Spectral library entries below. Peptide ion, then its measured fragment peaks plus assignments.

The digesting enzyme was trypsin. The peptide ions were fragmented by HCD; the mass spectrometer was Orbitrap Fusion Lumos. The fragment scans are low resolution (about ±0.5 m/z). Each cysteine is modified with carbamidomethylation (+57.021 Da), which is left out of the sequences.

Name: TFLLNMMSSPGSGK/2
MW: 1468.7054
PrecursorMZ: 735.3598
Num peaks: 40
199.2 7
204.2 5 y(2)
221.2 71 a(2)
222.1 6
227.2 5
228.2 5
249.2 85 b(2)
250.2 10
261.2 4
291.2 7 y(3)
317.2 7
341.3 8
344.2 5 b(3)-H2O
348.3 4 y(4)
362.2 47 b(3)
363.2 8 b(3) isotope
427.3 12 y(5)-H2O
445.3 100 y(5)
446.3 18 y(5) isotope
459.2 6
514.3 5 y(6)-H2O
532.4 31 y(6)
533.3 8 y(6) isotope
544.4 5
572.4 11 b(5)-NH3
619.4 44 y(7)
620.4 10 y(7) isotope
720.4 6 b(6)
750.4 53 y(8)
751.4 15 y(8) isotope
881.5 36 y(9)
882.5 13 y(9) isotope
978.5 8 y(10)-NH3
995.5 82 y(10)
996.4 33 y(10) isotope
1091.5 6 y(11)-NH3
1108.5 46 y(11)
1109.5 25 y(11) isotope
1221.6 25 y(12)
1222.6 13 y(12) isotope
Assignment confidence: 99%

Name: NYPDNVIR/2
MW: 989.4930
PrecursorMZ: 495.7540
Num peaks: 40
175.1 3 y(1)
191.1 3
211.2 1
213.2 1
228.2 2
232.3 1
233.1 9
250.2 48 a(2)
251.2 6
278.2 4 b(2)
288.3 2 y(2)
327.2 2
348.5 2
357.4 27 y(6)^2
387.4 1 y(3)
398.3 1
426.3 3
436.7 2
438.9 3 y(7)^2
448.3 2
449.3 1
501.4 18 y(4)
502.4 5 y(4) isotope
561.4 1
562.4 2
599.4 1
616.4 13 y(5)
617.4 4 y(5) isotope
696.5 3 y(6)-NH3
697.4 1 y(6)-NH3 isotope
713.5 100 y(6)
714.4 42 y(6) isotope
715.5 1
761.5 3
762.5 9
763.5 2
873.5 2
886.5 7
887.4 4
890.6 1
Assignment confidence: 99%

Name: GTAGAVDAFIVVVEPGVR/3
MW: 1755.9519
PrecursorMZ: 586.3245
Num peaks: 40
159.0 7 b(2)
171.2 11
199.1 10
212.1 7 b(3)-H2O
340.2 8 b(5)-H2O
358.2 6 b(5)
411.3 11 y(4)-NH3
428.3 80 y(4)
429.3 22 y(4) isotope
447.3 6
546.3 7
557.3 44 y(5)
558.3 16 y(5) isotope
625.4 9 b(8)-H2O
632.3 8
643.4 8 b(8)
656.4 100 y(6)
657.4 38 y(6) isotope
658.4 7
745.4 7
755.5 90 y(7)
756.5 34 y(7) isotope
757.5 7
772.5 22 b(9)-H2O
773.4 10 b(9)-H2O isotope
790.5 19 b(9)
791.4 8 b(9) isotope
854.5 67 y(8)
855.5 30 y(8) isotope
885.5 14 b(10)-H2O
886.5 8 b(10)-H2O isotope
903.5 16 b(10)
904.5 7 b(10) isotope
967.7 14 y(9)
968.6 9 y(9) isotope
973.5 9
974.5 6
984.6 7 b(11)-H2O
1002.5 7 b(11)
1114.7 7 y(10)
Assignment confidence: 99%